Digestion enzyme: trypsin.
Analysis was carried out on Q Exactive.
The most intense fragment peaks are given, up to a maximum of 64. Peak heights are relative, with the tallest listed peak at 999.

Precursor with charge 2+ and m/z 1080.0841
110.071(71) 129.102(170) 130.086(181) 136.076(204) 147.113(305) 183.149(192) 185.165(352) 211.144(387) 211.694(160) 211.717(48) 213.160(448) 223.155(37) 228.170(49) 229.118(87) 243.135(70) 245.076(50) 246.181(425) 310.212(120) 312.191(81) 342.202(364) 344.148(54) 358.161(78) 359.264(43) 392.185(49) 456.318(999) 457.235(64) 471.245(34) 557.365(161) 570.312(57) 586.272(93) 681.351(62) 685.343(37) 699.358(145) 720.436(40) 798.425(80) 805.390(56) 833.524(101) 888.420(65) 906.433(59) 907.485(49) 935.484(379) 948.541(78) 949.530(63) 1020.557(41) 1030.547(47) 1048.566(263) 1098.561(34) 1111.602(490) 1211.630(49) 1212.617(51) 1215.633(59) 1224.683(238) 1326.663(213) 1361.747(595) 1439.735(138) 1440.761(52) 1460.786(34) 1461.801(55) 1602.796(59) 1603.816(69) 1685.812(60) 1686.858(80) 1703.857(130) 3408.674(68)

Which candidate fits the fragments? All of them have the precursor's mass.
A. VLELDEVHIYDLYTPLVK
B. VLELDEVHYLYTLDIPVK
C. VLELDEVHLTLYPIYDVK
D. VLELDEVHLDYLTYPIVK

The answer is A. Series b and y, matched ions: 24 for A, 17 for B, 14 for C and 21 for D.

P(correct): 0.99
Annotated peaks: 147.113: y1; 246.181: y2; 359.264: y3; 456.318: y4; 557.365: y5; 720.436: y6; 833.524: y7; 948.541: y8; 1111.602: y9; 1224.683: y10; 1361.747: y11; 1030.547: y17++; 213.160: b2; 342.202: b3; 570.312: b5; 699.358: b6; 798.425: b7; 935.484: b8; 1048.566: b9; 1211.630: b10; 1326.663: b11; 1439.735: b12; 1602.796: b13; 1703.857: b14; 129.102: y1-H2O; 130.086: y1-NH3; 228.170: y2-H2O; 1686.858: y14-H2O; 681.351: b6-H2O; 185.165: a2; 907.485: a8; 183.149: internal PL-CO; 211.144: internal PL; 229.118: internal LD; 243.135: internal LE; 245.076: internal DE; 310.212: internal PLV; 312.191: internal TPL; 344.148: internal DEV; 358.161: internal ELD; 392.185: internal IYD; 471.245: internal LELD; 110.071: imm H; 136.076: imm Y